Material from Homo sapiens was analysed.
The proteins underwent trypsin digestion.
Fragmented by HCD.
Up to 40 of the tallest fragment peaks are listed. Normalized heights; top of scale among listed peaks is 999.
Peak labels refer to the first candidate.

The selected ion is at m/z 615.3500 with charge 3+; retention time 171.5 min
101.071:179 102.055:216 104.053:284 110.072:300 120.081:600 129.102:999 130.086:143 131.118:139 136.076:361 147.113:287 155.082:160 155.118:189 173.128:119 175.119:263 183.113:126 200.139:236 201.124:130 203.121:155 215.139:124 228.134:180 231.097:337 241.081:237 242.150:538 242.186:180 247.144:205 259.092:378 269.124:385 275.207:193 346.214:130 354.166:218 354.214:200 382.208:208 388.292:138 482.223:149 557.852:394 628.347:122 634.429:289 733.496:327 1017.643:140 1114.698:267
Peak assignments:
mz,ion
129.102,y(1)-H2O+
120.081,F immonium
242.150,int LQ
557.852,y(10)++
269.124,int PGN
259.092,b(2)+
231.097,a(2)+
733.496,y(6)+
634.429,y(5)+
147.113,y(1)+
104.053,M immonium
1114.698,y(10)+
241.081,b(2)-H2O+
200.139,int QV-CO
354.166,b(3)-H2O+
102.055,a(1)+
382.208,int PGNI
247.144,int VF
275.207,y(2)+
242.186,int LK
228.134,int QV
101.071,Q immonium
155.082,int PG
482.223,b(4)-H2O+
130.086,y(1)-NH3+
1017.643,y(9)+
388.292,y(3)+
346.214,int VFV
628.347,int PGNIVF
Interpretation: EELQVMPGNIVFVLKK
How sure: high, 99%
Error: +0.2 ppm | Explained intensity: 79% | Taxon: Homo sapiens